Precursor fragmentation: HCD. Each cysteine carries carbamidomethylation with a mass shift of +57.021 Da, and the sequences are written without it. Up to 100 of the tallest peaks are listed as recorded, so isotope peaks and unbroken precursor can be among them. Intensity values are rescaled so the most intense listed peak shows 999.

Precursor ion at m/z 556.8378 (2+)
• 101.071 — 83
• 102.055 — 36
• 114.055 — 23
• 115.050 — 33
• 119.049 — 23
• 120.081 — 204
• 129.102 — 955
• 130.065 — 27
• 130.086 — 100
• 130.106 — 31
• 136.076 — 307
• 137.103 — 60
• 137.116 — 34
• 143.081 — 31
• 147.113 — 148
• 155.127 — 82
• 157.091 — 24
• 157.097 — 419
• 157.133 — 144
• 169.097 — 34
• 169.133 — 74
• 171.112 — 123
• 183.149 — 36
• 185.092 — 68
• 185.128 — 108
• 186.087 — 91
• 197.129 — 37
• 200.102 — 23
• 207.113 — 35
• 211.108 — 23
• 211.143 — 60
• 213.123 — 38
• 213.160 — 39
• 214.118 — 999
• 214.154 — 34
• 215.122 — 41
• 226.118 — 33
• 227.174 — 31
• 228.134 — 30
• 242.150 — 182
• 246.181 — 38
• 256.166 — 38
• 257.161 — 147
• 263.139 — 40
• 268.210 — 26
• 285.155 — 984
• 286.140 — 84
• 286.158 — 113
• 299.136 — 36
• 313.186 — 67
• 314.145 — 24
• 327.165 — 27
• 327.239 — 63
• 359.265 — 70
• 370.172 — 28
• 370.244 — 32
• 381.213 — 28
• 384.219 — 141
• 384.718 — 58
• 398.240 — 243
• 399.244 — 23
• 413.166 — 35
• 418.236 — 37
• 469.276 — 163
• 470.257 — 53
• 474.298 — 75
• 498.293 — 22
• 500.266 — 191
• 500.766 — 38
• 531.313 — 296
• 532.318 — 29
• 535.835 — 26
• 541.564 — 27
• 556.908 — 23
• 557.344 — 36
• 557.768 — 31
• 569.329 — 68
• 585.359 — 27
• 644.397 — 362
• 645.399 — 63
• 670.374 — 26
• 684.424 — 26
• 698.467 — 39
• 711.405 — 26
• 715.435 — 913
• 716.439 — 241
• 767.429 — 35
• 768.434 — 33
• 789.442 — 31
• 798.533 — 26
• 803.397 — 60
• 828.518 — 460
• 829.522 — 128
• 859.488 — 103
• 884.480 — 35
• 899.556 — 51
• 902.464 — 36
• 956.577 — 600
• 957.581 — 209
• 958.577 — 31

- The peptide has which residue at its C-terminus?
  Lysine, i.e. K.

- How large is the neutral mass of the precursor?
  1111.661 Da, i.e. (m/z − 1.00728) × 2.

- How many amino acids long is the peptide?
  It has 11 residues.

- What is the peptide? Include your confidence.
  {"[Carbamyl]-IGAIAIGDLVK": 0.99}

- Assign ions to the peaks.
  147.113 -> y1, 246.181 -> y2, 359.265 -> y3, 531.313 -> y5, 644.397 -> y6, 715.435 -> y7, 828.518 -> y8, 899.556 -> y9, 956.577 -> y10, 157.097 -> b1, 214.118 -> b2, 285.155 -> b3, 398.240 -> b4, 469.276 -> b5, 130.086 -> y1-NH3, 129.102 -> a1, 257.161 -> a3, 370.244 -> a4, 157.133 -> int(AI-CO), 171.112 -> int(IG), 185.128 -> int(AI), 213.160 -> int(LV), 242.150 -> int(GAI), 256.166 -> int(AIA), 286.140 -> int(IGD), 313.186 -> int(GAIA), 130.106 -> a1 13C, 215.122 -> b2 13C, 286.158 -> b3 13C, 399.244 -> b4 13C, 532.318 -> y5 13C, 645.399 -> y6 13C, 716.439 -> y7 13C, 829.522 -> y8 13C, 957.581 -> y10 13C, 958.577 -> y10 13C2

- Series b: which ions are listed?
  b1, b2, b3, b4 and b5.

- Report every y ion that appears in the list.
  y1, y2, y3, y5, y6, y7, y8, y9 and y10.

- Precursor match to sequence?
  By calculation the m/z is 556.8373, which means an error of +0.8 ppm.